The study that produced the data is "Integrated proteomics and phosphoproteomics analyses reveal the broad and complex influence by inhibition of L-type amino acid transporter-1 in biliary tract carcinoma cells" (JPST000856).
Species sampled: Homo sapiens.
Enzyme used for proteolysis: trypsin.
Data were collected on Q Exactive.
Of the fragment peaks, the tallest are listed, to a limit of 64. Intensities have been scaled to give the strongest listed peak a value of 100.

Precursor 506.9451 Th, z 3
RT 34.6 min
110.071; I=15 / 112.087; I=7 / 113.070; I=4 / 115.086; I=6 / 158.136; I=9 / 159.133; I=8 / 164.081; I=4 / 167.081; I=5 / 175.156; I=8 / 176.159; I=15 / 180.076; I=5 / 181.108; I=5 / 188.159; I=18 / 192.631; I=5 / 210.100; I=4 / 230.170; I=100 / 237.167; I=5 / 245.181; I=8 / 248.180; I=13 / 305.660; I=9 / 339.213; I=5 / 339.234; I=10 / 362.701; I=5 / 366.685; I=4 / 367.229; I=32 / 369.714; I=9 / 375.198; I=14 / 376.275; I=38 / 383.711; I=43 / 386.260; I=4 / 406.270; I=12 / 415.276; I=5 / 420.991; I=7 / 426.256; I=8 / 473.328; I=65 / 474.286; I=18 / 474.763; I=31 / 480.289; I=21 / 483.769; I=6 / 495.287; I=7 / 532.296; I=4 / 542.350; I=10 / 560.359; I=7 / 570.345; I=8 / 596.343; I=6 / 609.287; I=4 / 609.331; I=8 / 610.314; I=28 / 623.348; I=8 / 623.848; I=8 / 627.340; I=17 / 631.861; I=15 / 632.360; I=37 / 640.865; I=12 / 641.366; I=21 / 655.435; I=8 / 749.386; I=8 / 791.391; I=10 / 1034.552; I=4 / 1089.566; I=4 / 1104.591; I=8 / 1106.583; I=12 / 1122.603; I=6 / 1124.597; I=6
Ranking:
1. [TMT6plex]-HQDRLS[Phospho]PK[TMT6plex] (99%)
Chemical formula: C57[13C]8H110N17[15N]2O20P | Calculated mass: 1517.8121 Da | Precursor mass error: +0.9 ppm | Bond coverage: 6 of 7 | Protein match: Isoform 2 of Coiled-coil domain-containing protein 50 (CCDC50, Q8IVM0-2) | Residues: 271-278 | Taxon: Homo sapiens | Neutral mass: 1517.813 Da
Labelled peaks:
376.275	y1
473.328	y2
237.167	y2++
367.229	b1
495.287	b2
610.314	b3
305.660	b3++
383.711	b4++
542.350	y3-H3PO4
655.435	y4-H3PO4
406.270	y5-H3PO4++
749.386	b4-NH3
375.198	b4-NH3++
474.763	b6-H3PO4++
339.234	a1
474.286	precursor-H3PO4+++
110.071	imm H
112.087	imm R-NH3
230.170	cleaved tag